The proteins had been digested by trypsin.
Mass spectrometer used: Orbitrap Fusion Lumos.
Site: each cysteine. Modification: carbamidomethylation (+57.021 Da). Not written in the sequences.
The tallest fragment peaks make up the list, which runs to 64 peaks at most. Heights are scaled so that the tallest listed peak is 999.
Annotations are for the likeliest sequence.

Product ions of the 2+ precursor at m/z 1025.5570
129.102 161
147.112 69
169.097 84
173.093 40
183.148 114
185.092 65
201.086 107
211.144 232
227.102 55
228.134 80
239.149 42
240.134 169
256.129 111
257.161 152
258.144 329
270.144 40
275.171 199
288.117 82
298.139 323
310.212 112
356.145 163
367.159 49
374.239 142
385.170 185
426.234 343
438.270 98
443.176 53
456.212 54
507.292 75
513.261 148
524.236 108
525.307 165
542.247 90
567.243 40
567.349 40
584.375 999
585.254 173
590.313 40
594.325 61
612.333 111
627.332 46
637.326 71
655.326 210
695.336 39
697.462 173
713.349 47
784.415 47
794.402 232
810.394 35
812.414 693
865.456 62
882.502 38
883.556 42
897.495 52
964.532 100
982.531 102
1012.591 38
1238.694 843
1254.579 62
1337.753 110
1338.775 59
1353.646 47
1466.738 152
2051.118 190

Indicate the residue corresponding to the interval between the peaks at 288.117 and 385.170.
Measured gap 97.053 versus residue mass 97.053: a match to proline (P).

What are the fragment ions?
147.11 -> y1; 275.17 -> y2; 374.24 -> y3; 584.38 -> y5; 697.46 -> y6; 883.56 -> y8; 1012.59 -> y9; 1238.69 -> y11; 1337.75 -> y12; 201.09 -> b2; 288.12 -> b3; 385.17 -> b4; 456.21 -> b5; 585.25 -> b6; 713.35 -> b7; 812.41 -> b8; 1254.58 -> b12; 1353.65 -> b13; 1466.74 -> b14; 129.10 -> y1-H2O; 257.16 -> y2-H2O; 258.14 -> y2-NH3; 567.35 -> y5-NH3; 367.16 -> b4-H2O; 567.24 -> b6-H2O; 695.34 -> b7-H2O; 794.40 -> b8-H2O; 173.09 -> a2; 784.42 -> a8; 169.10 -> int PA; 183.15 -> int LP-CO; 185.09 -> int SP; 211.14 -> int LP; 227.10 -> int PE; 228.13 -> int VQ; 256.13 -> int SPA; 298.14 -> int PAE; 310.21 -> int VLP; 356.15 -> int PEE; 426.23 -> int PAEK; 438.27 -> int PLVQ; 443.18 -> int PEES; 542.25 -> int PEESV; 655.33 -> int PEESVL

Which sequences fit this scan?
AESPAEKVPEESVLPLVQK (firm)

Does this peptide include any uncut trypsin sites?
Yes, 1: after K7.

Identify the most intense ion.
m/z 584.375 corresponds to y5, i.e. the last 5 residues (PLVQK), charge 1+.

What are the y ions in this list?
y1, y2, y3, y5, y6, y8, y9, y11 and y12.